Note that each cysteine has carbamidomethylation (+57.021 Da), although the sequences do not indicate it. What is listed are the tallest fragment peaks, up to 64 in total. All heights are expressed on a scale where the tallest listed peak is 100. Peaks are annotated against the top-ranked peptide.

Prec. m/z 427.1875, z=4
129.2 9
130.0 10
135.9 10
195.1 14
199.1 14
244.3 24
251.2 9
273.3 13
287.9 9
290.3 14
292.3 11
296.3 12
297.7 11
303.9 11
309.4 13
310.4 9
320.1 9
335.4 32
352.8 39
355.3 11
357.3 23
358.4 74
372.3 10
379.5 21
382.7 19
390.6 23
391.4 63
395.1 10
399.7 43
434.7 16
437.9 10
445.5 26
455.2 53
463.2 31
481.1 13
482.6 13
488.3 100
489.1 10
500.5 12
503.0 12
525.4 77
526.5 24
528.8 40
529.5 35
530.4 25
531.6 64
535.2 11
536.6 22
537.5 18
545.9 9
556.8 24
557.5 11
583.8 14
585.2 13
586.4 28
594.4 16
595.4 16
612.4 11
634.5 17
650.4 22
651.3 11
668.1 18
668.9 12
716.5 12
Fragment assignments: b2 at 244.3; y2 at 335.4; y8(3+) at 358.4; b3 at 372.3; b6(2+) at 391.4; y7(2+) at 463.2; b8(2+) at 488.3; y4 at 529.5; y12(3+) at 531.6; y9(2+) at 594.4; b5 at 634.5; y10(2+) at 668.1
Possible identities: {"NEKFDFGHW[Oxidation]GHCR": 0.40, "NEKFDFGH[Oxidation]WGHCR": 0.25, "NEKFDFGHWGH[Oxidation]CR": 0.10}
Localization is not certain.
Measured neutral mass: 1704.721 Da

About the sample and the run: Sample species: Sus scrofa domesticus. The sample: strain: Pietrain; material: ejaculated spermatozoa; health: mature fertile; fraction: gel band 19; extract: SDS extraction, SDS-PAGE in-gel tryptic digest. Protein digestion was performed with trypsin. MS instrument: LTQ Orbitrap Velos | fragmentation: CID. Fragment m/z values are accurate only to about 0.5.